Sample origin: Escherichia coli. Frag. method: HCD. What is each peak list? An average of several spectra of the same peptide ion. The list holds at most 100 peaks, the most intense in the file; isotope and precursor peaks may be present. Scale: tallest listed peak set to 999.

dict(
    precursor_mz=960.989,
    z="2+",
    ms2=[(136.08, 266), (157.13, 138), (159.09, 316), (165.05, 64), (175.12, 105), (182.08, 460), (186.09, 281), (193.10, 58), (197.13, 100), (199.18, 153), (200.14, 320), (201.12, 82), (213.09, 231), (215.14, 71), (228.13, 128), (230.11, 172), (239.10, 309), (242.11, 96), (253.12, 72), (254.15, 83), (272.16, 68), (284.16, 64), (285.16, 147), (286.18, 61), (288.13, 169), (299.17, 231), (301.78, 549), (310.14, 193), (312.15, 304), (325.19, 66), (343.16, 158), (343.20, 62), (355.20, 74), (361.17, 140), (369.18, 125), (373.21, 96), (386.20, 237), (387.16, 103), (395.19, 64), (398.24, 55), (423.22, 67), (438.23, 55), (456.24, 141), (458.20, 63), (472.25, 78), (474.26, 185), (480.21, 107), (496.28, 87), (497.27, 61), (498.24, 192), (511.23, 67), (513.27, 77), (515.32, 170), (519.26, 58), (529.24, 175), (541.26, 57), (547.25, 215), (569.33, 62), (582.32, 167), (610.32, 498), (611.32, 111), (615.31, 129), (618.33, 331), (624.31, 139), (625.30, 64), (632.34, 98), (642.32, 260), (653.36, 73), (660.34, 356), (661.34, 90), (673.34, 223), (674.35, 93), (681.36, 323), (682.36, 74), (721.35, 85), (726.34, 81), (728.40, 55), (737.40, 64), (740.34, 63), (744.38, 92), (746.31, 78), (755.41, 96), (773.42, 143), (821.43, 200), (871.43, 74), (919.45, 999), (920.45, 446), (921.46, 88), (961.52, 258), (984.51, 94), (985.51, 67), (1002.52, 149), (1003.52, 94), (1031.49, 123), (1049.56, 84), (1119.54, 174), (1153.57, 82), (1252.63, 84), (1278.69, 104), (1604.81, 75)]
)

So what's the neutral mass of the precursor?
1919.963 Da = 2 × (m/z − 1.00728).

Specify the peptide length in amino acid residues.
The peptide has 18 residues.

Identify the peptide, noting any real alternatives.
1. WTSTAIITQPDVGQIAGY 0.98

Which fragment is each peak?
919.45 y9, 610.32 internal PDVGQI, 182.08 y1, 920.45 y9 isotope, 660.34 b6, 159.09 imm. W, 239.10 y2, 312.15 internal PDV, 136.08 imm. Y, 642.32 b6-H2O, 299.17 internal GQI, 547.25 b5, 310.14 y3, 529.24 b5-H2O, 288.13 b2, 1002.52 b9, 285.16 internal VGQ, 773.42 b7, 361.17 internal TSTA, 369.18 internal PDVG, 611.32 internal PDVGQI isotope, 632.34 a6, 755.41 b7-H2O, 373.21 internal STAI, 1003.52 b9 isotope, 984.51 b9-H2O, 661.34 b6 isotope, 921.46 y9 2nd isotope, 423.22 y4, 985.51 b9-H2O isotope, 325.19 internal ITQ-H2O, 458.20 b4-H2O, 343.20 internal ITQ, 286.18 internal TAI, 519.26 a5, 398.24 internal VGQI

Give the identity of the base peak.
m/z 919.45 = y9; the last 9 residues (PDVGQIAGY), charge 1+.